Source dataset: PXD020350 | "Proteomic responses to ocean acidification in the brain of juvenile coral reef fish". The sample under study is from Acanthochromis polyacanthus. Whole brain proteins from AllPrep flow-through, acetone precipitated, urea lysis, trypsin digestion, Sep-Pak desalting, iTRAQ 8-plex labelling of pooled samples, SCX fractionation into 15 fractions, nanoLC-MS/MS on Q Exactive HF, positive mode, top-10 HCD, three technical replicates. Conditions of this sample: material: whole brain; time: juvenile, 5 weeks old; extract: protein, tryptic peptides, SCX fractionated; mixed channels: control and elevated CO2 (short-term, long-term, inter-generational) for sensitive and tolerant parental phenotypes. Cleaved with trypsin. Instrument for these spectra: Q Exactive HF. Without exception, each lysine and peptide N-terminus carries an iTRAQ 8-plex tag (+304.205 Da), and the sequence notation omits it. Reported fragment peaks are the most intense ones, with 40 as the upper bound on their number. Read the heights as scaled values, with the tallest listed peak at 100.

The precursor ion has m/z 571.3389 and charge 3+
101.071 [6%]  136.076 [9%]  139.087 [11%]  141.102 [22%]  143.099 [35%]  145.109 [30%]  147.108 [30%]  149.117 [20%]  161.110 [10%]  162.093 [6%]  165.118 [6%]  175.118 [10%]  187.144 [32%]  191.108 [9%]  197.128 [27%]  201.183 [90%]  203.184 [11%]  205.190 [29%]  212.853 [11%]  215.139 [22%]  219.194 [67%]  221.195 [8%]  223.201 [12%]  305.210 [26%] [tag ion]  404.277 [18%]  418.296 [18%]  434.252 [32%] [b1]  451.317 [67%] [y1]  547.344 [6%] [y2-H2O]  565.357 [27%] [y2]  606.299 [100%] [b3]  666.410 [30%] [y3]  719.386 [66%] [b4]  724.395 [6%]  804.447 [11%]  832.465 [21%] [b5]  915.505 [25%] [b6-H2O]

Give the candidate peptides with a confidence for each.
EGDIITLTNK (almost certain, 99%)

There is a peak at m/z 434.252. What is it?
m/z 434.252 is due to b1, that is, the first residue (E), charge 1+.

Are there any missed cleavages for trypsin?
None.

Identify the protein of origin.
SH3 domain containing GRB2 like 2a, endophilin A1 (A0A3Q1FXW0), residues 324 to 333 (not unique: other genes encoding it, 6).